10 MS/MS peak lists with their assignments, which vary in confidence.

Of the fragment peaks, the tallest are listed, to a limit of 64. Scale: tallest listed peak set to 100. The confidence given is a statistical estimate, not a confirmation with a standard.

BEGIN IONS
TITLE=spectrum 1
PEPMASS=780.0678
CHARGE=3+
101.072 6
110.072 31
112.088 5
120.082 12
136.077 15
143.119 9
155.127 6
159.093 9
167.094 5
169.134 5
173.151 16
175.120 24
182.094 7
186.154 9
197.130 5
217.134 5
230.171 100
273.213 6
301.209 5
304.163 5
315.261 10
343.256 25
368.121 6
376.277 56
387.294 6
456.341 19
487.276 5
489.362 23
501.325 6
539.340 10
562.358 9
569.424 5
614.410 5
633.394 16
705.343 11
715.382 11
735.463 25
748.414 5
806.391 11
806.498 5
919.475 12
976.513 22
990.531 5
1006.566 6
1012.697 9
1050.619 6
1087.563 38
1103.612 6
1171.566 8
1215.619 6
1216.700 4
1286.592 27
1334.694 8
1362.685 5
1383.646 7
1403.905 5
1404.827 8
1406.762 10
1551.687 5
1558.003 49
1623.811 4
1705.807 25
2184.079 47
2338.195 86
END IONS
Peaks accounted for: 376.28 [y1 +K[+229.1629]]; 562.36 [y2 +W]; 633.39 [y3 +A]; 748.41 [y4 +D]; 976.51 [y6 +PM]; 1623.81 [y11]; 301.21 [b1 +[+229.1629]-A]; 487.28 [b3 +GE]; 715.38 [b5 +ID]; 1087.56 [b8 +RTD]; 1215.62 [b9 +Q]; 1362.69 [b10 +F]; 1705.81 [b13 +PMD]; 273.21 [a1]; 1334.69 [a10]; 2338.20 [precursor]; 101.07 [Q immonium]; 112.09 [R-NH3 immonium]; 120.08 [F immonium]; 159.09 [W immonium]; 230.17 [whole tag]
Possible sequences:
1. [+229.1629]-AGEIDRTDQFPMDAWK[+229.1629]: almost certain, 99%
Error: -0.6 ppm

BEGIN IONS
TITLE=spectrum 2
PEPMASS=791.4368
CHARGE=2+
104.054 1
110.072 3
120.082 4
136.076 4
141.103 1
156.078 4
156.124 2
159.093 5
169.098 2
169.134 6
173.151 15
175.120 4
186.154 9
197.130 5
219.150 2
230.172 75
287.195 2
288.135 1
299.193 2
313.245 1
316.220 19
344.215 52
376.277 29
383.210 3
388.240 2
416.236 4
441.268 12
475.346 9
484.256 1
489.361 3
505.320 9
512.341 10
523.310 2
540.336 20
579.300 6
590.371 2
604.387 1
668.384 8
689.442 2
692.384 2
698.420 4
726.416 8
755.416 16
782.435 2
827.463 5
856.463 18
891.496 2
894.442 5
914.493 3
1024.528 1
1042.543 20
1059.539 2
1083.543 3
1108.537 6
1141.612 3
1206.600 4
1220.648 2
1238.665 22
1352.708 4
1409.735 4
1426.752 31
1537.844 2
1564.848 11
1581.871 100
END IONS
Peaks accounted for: 376.28 [y1 +K[+229.1629]]; 505.32 [y2 +E]; 668.38 [y3 +Y]; 755.42 [y4 +S]; 856.46 [y5 +T]; 1042.54 [y6 +W]; 1141.61 [y7 +V]; 1238.67 [y8 +P]; 344.22 [b1 +[+229.1629]-N]; 441.27 [b2 +P]; 540.34 [b3 +V]; 726.42 [b4 +W]; 827.46 [b5 +T]; 914.49 [b6 +S]; 1206.60 [b8 +YE]; 1024.53 [y6-H2O]; 1220.65 [y8-H2O]; 523.31 [b3-NH3]; 1059.54 [b7-H2O]; 316.22 [a1]; 512.34 [a3]; 698.42 [a4]; 782.44 [precursor-H2O++]; 1581.87 [precursor]; 169.13 [PV-CO internal]; 197.13 [PV internal]; 288.14 [WT internal]; 383.21 [PVW internal]; 484.26 [PVWT internal]; 136.08 [Y immonium]; 159.09 [W immonium]; 230.17 [whole tag]
Possible sequences:
1. [+229.1629]-NPVWTSYEK[+229.1629]: almost certain, 99%
Error: -0.9 ppm

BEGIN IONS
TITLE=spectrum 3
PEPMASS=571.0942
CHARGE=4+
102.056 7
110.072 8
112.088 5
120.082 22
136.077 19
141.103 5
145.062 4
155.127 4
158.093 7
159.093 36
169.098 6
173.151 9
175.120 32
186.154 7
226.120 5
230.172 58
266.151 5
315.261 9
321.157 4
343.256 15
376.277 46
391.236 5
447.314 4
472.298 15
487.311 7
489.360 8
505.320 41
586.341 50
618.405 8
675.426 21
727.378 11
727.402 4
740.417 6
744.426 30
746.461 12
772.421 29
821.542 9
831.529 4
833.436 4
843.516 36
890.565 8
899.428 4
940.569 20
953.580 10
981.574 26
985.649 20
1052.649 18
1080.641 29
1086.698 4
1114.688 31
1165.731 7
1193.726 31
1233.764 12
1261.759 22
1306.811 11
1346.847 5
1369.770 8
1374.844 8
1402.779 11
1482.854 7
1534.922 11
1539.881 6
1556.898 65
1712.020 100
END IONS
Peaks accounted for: 376.28 [y1 +K[+229.1629]]; 505.32 [y2 +E]; 618.41 [y3 +I]; 821.54 [b3 +[+229.1629]-K[+229.1629]PH]; 981.57 [b4 +C[+57.0215]]; 1080.64 [b5 +V]; 1193.73 [b6 +L]; 1306.81 [b7 +L]; 1534.92 [b9 +LD]; 487.31 [y2-H2O]; 953.58 [a4]; 1052.65 [a5]; 1165.73 [a6]; 102.06 [E immonium]; 110.07 [H immonium]; 230.17 [whole tag]
Possible sequences:
1. [+229.1629]-K[+229.1629]PHC[+57.0215]VLLLDEIEK[+229.1629]: almost certain, 99%
Error: -0.3 ppm

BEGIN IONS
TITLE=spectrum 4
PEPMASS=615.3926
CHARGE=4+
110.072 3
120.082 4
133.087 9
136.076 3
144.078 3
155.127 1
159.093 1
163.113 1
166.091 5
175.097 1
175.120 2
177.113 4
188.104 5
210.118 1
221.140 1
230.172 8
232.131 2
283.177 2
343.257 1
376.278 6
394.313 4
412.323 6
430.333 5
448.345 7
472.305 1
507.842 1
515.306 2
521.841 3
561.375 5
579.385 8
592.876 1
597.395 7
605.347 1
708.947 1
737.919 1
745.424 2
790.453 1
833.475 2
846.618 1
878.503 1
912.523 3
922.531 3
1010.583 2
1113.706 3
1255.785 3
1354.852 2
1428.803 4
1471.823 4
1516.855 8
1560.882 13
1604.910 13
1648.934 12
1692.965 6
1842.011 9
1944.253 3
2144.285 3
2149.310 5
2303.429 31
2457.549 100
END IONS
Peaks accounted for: 376.28 [y1 +K[+229.1629]]; 846.62 [y3 +LK[+229.1629]]; 708.95 [y9++]; 1944.25 [y12 +K[+229.1629]AV]; 515.31 [b3 +[+229.1629]-GID]; 472.31 [b5++ +K[+229.1629]A]; 521.84 [b6++ +V]; 1113.71 [b7 +A]; 592.88 [b8++ +A]; 1255.79 [b9 +A]; 1354.85 [b10 +V]; 230.17 [whole tag]
Possible sequences:
1. [+229.1629]-GIDK[+229.1629]AVAAAVEELK[+229.1629]K[+229.1629]: highly likely, 90%
Error: +2.9 ppm

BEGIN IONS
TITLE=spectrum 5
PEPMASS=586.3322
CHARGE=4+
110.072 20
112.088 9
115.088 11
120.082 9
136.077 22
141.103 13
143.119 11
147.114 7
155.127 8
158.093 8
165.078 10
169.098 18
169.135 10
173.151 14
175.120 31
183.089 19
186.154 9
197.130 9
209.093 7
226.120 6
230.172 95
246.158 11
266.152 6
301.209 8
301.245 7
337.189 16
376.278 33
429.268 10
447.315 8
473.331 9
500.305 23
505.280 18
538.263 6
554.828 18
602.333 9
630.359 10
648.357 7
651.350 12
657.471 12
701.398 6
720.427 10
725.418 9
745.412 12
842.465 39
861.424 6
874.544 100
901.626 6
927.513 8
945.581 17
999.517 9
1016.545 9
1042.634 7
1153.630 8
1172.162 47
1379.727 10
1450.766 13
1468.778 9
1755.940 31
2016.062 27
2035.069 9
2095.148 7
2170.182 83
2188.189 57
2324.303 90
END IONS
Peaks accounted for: 376.28 [y1 +K[+229.1629]]; 1468.78 [y8]; 301.21 [b1 +[+229.1629]-A]; 874.54 [b4 +K[+229.1629]TD]; 945.58 [b5 +A]; 1042.63 [b6 +P]; 1379.73 [y7-H2O]; 1450.77 [y8-H2O]; 230.17 [whole tag]
Possible sequences:
1. [+229.1629]-AK[+229.1629]TDAPMM[+15.9949]EC[+57.0215]K[+229.1629]K[+229.1629]: about even, 50%
2. [+229.1629]-AK[+229.1629]TDAPM[+15.9949]MEC[+57.0215]K[+229.1629]K[+229.1629]: less likely, 35%

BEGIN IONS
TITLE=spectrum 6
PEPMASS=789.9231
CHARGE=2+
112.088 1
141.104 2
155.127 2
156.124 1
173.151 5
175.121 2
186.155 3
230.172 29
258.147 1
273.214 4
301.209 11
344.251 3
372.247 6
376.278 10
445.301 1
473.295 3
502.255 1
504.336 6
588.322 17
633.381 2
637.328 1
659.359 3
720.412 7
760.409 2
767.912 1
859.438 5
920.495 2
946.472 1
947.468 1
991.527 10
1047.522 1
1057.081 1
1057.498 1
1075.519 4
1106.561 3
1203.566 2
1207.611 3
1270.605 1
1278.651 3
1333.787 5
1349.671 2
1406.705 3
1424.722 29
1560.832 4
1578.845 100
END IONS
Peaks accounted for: 376.28 [y1 +K[+229.1629]]; 504.34 [y2 +Q]; 633.38 [y3 +E]; 720.41 [y4 +S]; 920.50 [y6 +EA]; 991.53 [y7 +A]; 1106.56 [y8 +D]; 1207.61 [y9 +T]; 1278.65 [y10 +A]; 301.21 [b1 +[+229.1629]-A]; 372.25 [b2 +A]; 473.30 [b3 +T]; 588.32 [b4 +D]; 659.36 [b5 +A]; 859.44 [b7 +EA]; 946.47 [b8 +S]; 1075.52 [b9 +E]; 1203.57 [b10 +Q]; 1057.50 [b9-H2O]; 273.21 [a1]; 344.25 [a2]; 445.30 [a3]; 1047.52 [a9]; 1578.85 [precursor]; 230.17 [whole tag]; 947.47 [b8 isotope]
Possible sequences:
1. [+229.1629]-AATDAEASEQK[+229.1629]: almost certain, 99%
Error: +0.9 ppm

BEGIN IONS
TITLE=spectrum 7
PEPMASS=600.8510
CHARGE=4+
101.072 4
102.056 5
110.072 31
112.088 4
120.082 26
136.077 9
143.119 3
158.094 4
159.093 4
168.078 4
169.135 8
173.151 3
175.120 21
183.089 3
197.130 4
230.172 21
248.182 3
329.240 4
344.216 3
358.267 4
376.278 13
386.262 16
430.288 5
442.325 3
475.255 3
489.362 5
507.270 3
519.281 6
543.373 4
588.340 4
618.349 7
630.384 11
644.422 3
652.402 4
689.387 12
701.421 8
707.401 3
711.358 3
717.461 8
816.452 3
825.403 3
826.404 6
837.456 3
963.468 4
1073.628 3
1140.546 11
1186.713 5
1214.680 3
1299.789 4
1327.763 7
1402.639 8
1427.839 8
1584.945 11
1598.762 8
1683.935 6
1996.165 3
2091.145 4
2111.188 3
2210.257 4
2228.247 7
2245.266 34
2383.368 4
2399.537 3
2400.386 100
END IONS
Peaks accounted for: 175.12 [y1 +R]; 717.46 [y4 +ANK[+229.1629]]; 1073.63 [y7 +VQE]; 1186.71 [y8 +L]; 1299.79 [y9 +L]; 1584.95 [y11 +RE]; 344.22 [b1 +[+229.1629]-N]; 475.26 [b2 +M]; 588.34 [b3 +L]; 701.42 [b4 +I]; 816.45 [b5 +D]; 1214.68 [b8 +REL]; 1327.76 [b9 +L]; 1683.94 [b12 +VQE]; 158.09 [y1-NH3]; 2400.39 [precursor]; 101.07 [Q immonium]; 102.06 [E immonium]; 112.09 [R-NH3 immonium]; 230.17 [whole tag]
Possible sequences:
1. [+229.1629]-NMLIDRELLVQEANK[+229.1629]R: almost certain, 99%
Error: +1.0 ppm

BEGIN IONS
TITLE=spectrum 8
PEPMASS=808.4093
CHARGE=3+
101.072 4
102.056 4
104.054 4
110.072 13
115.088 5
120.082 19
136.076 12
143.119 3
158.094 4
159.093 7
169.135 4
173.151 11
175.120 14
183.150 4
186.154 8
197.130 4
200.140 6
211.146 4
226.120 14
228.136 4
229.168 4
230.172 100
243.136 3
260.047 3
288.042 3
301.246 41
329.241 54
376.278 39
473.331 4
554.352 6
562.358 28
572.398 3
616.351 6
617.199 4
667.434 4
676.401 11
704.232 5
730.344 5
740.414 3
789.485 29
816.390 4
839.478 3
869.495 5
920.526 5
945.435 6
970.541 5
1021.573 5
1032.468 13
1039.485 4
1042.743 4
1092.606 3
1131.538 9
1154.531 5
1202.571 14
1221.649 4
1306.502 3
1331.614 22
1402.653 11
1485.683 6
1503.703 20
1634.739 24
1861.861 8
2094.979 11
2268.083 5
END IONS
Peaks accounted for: 175.12 [y1 +R]; 226.12 [y3++ +EF]; 945.44 [y7]; 1032.47 [y8 +S]; 1402.65 [y12]; 2094.98 [y20]; 329.24 [b1 +[+229.1629]-V]; 1021.57 [b9]; 158.09 [y1-NH3]; 1039.49 [y20-NH3++]; 301.25 [a1]; 102.06 [E immonium]; 104.05 [M immonium]; 120.08 [F immonium]; 136.08 [Y immonium]; 230.17 [whole tag]
Possible sequences:
1. [+229.1629]-VGYVASGASSGLLSM[+15.9949]M[+15.9949]LSEFR: highly likely, 90%
Error: -0.6 ppm

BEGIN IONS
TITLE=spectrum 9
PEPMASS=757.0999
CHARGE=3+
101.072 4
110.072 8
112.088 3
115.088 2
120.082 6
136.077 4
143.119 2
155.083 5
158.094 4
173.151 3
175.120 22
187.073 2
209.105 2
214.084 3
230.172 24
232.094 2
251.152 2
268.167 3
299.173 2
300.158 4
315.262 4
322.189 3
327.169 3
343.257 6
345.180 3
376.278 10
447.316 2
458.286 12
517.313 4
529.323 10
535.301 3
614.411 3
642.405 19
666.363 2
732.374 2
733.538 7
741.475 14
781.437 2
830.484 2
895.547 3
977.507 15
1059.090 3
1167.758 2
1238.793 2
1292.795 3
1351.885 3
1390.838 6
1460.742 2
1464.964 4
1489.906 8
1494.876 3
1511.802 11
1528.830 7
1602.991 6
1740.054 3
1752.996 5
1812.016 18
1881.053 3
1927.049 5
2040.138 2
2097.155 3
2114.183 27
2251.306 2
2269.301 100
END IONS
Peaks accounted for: 175.12 [y1 +R]; 517.31 [y4 +QTL]; 977.51 [y8]; 1528.83 [y13]; 1812.02 [y16 +ALV]; 1927.05 [y17 +D]; 343.26 [b1 +[+229.1629]-L]; 458.29 [b2 +D]; 529.32 [b3 +A]; 642.41 [b4 +L]; 741.48 [b5 +V]; 895.55 [b7 +PG]; 1292.80 [b10 +LQR]; 1753.00 [b14]; 1881.05 [b15 +Q]; 158.09 [y1-NH3]; 1511.80 [y13-NH3]; 315.26 [a1]; 614.41 [a4]; 2269.30 [precursor]; 268.17 [PGL internal]; 299.17 [GLQ internal]; 300.16 [DAL internal]; 101.07 [Q immonium]; 112.09 [R-NH3 immonium]; 120.08 [F immonium]; 230.17 [whole tag]
Possible sequences:
1. [+229.1629]-LDALVPGLQRPSFEQTLR: almost certain, 99%
Error: -0.6 ppm

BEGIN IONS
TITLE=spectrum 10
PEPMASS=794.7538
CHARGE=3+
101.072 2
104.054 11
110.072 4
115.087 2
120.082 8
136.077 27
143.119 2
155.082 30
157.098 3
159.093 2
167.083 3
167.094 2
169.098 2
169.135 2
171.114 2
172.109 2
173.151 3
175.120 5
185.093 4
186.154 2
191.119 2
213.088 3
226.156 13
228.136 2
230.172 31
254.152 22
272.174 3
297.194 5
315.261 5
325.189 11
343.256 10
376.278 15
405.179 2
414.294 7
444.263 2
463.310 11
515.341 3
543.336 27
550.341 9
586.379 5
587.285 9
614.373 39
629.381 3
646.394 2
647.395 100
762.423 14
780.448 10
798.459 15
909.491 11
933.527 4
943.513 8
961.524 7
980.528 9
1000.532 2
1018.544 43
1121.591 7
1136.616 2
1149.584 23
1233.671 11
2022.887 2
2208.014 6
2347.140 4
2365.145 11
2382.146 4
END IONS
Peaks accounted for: 376.28 [y1 +K[+229.1629]]; 463.31 [y2 +S]; 550.34 [y3 +S]; 647.40 [y4 +P]; 762.42 [y5 +D]; 909.49 [y6 +F]; 980.53 [y7 +A]; 1136.62 [y9 +GV]; 1233.67 [y10 +P]; 343.26 [b1 +[+229.1629]-L]; 414.29 [b2 +A]; 543.34 [b3 +E]; 614.37 [b4 +A]; 798.46 [b6 +PS]; 961.52 [b7 +Y]; 1018.54 [b8 +G]; 1149.58 [b9 +M]; 629.38 [y4-H2O]; 780.45 [b6-H2O]; 943.51 [b7-H2O]; 1000.53 [b8-H2O]; 315.26 [a1]; 515.34 [a3]; 586.38 [a4]; 933.53 [a7]; 1121.59 [a9]; 143.12 [VA-CO internal]; 155.08 [PG internal]; 157.10 [GV internal]; 167.08 [PS-H2O internal]; 169.10 [AP internal]; 171.11 [VA internal]; 185.09 [PS internal]; 213.09 [DP internal]; 228.14 [GVA internal]; 254.15 [PGV internal]; 325.19 [PGVA internal]; 405.18 [PSYG internal]; 587.29 [PGVAFD internal]; 104.05 [M immonium]; 120.08 [F immonium]; 136.08 [Y immonium]; 230.17 [whole tag]
Possible sequences:
1. [+229.1629]-LAEAPSYGMPGVAFDPSSK[+229.1629]: almost certain, 99%
Error: +2.2 ppm

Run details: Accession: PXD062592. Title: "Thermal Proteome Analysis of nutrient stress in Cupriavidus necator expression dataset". Sample origin: Cupriavidus necator H16. Peptides were generated by digestion with trypsin. MS instrument: Q Exactive. Fragments with a clear isotope pattern were recalculated as singly charged ions.